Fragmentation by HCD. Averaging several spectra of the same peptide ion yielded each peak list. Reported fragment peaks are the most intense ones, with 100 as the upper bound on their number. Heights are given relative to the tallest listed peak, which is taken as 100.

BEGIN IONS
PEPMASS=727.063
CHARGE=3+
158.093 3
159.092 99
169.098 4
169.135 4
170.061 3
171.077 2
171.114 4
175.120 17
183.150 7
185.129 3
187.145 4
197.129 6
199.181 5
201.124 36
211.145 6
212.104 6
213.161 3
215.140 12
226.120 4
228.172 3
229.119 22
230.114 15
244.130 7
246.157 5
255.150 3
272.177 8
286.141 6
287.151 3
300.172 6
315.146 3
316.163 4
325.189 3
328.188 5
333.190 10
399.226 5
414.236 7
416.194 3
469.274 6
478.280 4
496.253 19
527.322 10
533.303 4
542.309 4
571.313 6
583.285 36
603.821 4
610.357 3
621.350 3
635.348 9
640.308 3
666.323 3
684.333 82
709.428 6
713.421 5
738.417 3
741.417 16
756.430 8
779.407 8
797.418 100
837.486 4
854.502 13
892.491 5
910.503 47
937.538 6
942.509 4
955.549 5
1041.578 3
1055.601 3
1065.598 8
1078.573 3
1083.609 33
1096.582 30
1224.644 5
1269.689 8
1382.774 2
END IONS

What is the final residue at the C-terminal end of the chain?
Residue: arginine (R).

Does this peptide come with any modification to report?
Nope.

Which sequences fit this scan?
1) DIVKDGILTQWLLTSYSAR 0.99

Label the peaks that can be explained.
158.093 is y1-NH3; 159.092 is Imm-W; 171.114 is internal-GI; 175.120 is y1; 187.145 is internal-LT-CO; 197.129 is internal-LT-H2O; 201.124 is a2; 212.104 is internal-TQ-H2O; 213.161 is internal-IV; 215.140 is internal-LT; 228.172 is internal-VK; 229.119 is b2; 230.114 is internal-TQ; 244.130 is internal-KD; 246.157 is y2; 272.177 is internal-WL-CO; 286.141 is internal-DGI; 287.151 is internal-QW-CO; 300.172 is internal-WL; 315.146 is internal-QW; 316.163 is y3-NH3; 328.188 is b3; 333.190 is y3; 399.226 is internal-DGIL; 414.236 is internal-KDGI; 416.194 is internal-TQW; 469.274 is b9-H2O++; 478.280 is b9++; 496.253 is y4; 533.303 is b10-H2O++; 542.309 is b10++; 571.313 is b5; 583.285 is y5; 603.821 is y10-H2O++; 635.348 is b11++; 666.323 is y6-H2O; 684.333 is y6; 713.421 is a7; 741.417 is b7; 779.407 is y7-H2O; 797.418 is y7; 854.502 is b8; 892.491 is y8-H2O; 910.503 is y8; 937.538 is b9-H2O; 955.549 is b9; 1055.601 is a10; 1065.598 is b10-H2O; 1078.573 is y9-H2O; 1083.609 is b10; 1096.582 is y9; 1224.644 is y10; 1269.689 is b11; 1382.774 is b12

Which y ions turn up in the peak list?
y1, y2, y3, y4, y5, y6, y7, y8, y9 and y10.

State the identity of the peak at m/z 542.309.
Assignment for m/z 542.309: b10++, i.e. the first 10 residues (DIVKDGILTQ), charge 2+.

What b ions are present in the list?
b2, b3, b5, b7, b8, b9, b10, b11 and b12.